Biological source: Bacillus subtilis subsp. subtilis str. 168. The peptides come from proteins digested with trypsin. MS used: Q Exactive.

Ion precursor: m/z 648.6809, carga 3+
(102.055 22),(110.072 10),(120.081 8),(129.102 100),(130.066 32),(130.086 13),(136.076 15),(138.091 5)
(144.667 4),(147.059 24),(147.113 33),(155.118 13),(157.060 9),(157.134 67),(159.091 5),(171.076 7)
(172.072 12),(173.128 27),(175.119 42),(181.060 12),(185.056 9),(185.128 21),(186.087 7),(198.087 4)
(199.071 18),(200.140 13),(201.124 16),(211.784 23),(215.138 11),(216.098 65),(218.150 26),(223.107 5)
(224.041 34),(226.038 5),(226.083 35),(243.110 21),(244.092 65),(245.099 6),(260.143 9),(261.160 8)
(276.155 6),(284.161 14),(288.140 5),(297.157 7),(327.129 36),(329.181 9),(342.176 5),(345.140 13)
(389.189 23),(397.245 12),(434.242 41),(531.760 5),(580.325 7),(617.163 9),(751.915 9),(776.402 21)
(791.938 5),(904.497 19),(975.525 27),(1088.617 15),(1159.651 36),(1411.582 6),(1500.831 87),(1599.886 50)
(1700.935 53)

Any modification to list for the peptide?
None to report.

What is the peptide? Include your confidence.
NETVGNAVALAKKPNFDR (99%)

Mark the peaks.
m/z 175.119: y1 +R
m/z 776.402: y6
m/z 904.497: y7 +K
m/z 975.525: y8 +A
m/z 1088.617: y9 +L
m/z 1159.651: y10 +A
m/z 580.325: y10^2
m/z 1500.831: y14
m/z 1599.886: y15 +V
m/z 1700.935: y16 +T
m/z 244.092: b2 +NE
m/z 345.140: b3 +T
m/z 791.938: y15-NH3^2
m/z 226.083: b2-H2O
m/z 327.129: b3-H2O
m/z 216.098: a2
m/z 157.134: internal-AL-CO
m/z 172.072: internal-GN
m/z 173.128: internal-TV-CO
m/z 185.128: internal-AL
m/z 186.087: internal-NA
m/z 200.140: internal-AK
m/z 201.124: internal-TV
m/z 243.110: internal-GNA
m/z 342.176: internal-VGNA
m/z 102.055: Imm-E
m/z 120.081: Imm-F

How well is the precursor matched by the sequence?
We calculate m/z 648.6814, so the error is -0.8 ppm.

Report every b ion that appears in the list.
b2 and b3.